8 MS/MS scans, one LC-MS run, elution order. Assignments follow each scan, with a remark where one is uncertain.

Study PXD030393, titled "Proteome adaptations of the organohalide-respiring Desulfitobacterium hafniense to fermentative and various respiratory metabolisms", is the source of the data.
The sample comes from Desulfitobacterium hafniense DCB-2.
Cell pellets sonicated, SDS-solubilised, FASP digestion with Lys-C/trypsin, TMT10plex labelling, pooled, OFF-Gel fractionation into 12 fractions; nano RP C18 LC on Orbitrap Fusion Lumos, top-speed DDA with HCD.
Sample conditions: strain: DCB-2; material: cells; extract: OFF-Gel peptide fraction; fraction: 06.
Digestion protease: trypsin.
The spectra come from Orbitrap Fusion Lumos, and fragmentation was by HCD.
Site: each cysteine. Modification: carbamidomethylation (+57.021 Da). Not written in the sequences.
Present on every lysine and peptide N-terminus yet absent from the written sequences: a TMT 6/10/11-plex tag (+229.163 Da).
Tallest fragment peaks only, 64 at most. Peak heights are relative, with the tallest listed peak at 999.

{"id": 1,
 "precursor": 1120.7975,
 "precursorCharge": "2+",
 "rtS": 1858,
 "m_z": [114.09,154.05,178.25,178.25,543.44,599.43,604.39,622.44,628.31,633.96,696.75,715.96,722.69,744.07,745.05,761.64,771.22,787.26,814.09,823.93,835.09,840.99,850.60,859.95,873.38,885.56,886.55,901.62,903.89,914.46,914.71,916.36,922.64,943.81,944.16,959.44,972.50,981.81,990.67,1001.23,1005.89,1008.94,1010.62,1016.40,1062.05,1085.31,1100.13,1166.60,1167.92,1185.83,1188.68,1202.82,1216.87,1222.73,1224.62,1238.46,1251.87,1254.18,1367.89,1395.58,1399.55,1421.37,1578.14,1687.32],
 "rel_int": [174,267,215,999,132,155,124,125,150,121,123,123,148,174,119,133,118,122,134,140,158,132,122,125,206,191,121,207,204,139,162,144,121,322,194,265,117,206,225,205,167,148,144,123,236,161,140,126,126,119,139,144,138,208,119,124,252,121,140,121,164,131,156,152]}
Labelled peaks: no assignments
What it could be: unknown

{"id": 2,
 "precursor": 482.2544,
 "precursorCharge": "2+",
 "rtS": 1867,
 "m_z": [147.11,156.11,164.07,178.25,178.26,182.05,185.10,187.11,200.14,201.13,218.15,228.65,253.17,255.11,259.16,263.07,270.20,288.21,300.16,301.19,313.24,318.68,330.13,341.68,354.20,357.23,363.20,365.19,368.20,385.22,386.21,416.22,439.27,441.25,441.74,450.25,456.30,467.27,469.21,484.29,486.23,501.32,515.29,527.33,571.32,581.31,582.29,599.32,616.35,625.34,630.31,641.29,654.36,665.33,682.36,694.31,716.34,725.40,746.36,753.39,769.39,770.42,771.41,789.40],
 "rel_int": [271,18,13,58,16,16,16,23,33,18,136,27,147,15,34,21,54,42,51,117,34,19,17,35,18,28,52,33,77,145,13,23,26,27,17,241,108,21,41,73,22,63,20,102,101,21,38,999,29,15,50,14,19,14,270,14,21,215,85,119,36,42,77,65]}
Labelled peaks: no assignments
What it could be: none found

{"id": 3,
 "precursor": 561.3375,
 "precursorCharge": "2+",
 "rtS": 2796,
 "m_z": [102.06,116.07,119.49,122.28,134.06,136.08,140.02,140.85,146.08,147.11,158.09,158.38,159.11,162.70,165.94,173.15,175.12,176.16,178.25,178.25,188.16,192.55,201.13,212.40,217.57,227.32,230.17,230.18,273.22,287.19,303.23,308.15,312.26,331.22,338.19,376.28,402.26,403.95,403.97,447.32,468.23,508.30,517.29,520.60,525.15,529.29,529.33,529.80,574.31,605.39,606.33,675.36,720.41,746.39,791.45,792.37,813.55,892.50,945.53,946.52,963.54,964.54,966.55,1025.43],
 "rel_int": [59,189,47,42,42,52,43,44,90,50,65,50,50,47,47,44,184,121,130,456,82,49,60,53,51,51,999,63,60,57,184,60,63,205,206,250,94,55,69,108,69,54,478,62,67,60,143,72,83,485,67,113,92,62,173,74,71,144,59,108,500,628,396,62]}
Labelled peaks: no assignments
What it could be: not identified

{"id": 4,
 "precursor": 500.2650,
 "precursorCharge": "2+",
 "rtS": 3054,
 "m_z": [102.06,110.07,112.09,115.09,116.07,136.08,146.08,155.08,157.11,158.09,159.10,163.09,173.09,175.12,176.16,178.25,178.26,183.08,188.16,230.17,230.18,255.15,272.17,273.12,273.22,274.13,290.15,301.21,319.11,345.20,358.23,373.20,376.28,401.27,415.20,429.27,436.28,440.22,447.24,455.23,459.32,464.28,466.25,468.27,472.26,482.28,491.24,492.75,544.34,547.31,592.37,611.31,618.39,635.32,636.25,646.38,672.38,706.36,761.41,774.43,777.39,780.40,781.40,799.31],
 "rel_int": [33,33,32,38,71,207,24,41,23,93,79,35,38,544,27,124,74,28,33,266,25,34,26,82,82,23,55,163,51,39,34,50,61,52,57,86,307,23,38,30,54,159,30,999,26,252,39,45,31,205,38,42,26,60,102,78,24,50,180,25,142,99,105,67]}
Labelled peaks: no assignments
What it could be: no peptide assigned

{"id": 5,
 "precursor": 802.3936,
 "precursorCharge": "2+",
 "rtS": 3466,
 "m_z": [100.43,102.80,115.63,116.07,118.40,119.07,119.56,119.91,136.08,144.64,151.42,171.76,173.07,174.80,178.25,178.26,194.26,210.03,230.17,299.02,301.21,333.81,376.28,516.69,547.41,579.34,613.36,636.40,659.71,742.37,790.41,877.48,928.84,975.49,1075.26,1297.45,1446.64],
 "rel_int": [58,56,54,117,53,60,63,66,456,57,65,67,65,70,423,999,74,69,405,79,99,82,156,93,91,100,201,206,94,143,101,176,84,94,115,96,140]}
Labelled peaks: no assignments
What it could be: no reliable match

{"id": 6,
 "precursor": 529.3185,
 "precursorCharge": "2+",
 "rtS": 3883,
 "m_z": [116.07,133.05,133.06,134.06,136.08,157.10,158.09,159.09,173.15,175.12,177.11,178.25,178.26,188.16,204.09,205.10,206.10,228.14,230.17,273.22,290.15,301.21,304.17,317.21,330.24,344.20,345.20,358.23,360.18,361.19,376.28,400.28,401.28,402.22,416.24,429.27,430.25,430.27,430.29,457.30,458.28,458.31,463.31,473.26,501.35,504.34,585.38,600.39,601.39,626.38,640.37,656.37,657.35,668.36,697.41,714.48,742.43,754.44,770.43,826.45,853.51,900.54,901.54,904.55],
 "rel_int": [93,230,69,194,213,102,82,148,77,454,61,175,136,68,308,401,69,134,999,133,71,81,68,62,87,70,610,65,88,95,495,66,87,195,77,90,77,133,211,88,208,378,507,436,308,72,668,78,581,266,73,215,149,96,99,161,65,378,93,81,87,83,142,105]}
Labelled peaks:
| m/z | ion |
|---|---|
| 230.17 | tag ion |
| 585.38 | y5 |
| 175.12 | y1 |
| 473.26 | b2 |
| 657.35 | b4 |
| 770.43 | b5 |
| 330.24 | a1 |
| 158.09 | y1-NH3 |
| 358.23 | b1 |
| 742.43 | a5 |
What it could be:
1. QDPSLLR [65%]

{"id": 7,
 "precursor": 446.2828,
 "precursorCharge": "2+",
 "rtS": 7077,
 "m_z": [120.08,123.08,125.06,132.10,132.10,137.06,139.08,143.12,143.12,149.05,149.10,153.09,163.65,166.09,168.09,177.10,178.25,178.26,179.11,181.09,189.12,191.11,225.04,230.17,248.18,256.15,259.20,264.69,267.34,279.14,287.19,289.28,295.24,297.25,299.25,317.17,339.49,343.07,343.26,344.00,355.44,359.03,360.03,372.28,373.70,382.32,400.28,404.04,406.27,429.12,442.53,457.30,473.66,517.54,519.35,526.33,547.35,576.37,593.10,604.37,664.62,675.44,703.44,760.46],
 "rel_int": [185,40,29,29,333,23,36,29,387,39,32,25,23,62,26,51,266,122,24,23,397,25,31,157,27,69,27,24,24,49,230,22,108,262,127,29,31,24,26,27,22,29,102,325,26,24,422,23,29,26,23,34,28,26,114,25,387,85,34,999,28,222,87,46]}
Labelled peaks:
| m/z | ion |
|---|---|
| 604.37 | b4 |
| 400.28 | b2 |
| 189.12 | y2 |
| 547.35 | b3 |
| 132.10 | y1 |
| 372.28 | a2 |
| 287.19 | b1 |
| 675.44 | a5 |
| 120.08 | immonium F |
| 230.17 | tag ion |
| 519.35 | a3 |
| 703.44 | b5 |
| 576.37 | a4 |
| 760.46 | b6 |
| 259.20 | a1 |
What it could be:
1. GIFGVGL [50%]
2. GLFGVGL [10%]

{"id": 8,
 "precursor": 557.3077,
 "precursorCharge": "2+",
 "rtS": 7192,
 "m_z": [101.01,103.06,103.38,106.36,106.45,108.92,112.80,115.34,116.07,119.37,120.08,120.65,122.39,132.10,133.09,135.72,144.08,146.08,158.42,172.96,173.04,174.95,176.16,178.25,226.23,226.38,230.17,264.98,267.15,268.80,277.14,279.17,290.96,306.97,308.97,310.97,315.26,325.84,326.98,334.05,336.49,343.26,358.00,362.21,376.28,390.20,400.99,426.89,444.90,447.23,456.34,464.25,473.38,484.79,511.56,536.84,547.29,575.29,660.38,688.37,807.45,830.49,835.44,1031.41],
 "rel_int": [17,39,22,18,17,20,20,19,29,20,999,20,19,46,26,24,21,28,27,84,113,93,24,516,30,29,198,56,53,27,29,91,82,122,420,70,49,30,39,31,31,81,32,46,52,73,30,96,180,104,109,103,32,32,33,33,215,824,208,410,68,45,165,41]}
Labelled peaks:
| m/z | ion |
|---|---|
| 120.08 | immonium F |
| 575.29 | b3 |
| 688.37 | b4 |
| 547.29 | a3 |
| 660.38 | a4 |
| 230.17 | tag ion |
| 835.44 | b5 |
| 447.23 | b2 |
| 279.17 | y2 |
| 390.20 | b1 |
| 807.45 | a5 |
| 132.10 | y1 |
| 362.21 | a1 |
What it could be:
1. CGQIFFI [75%]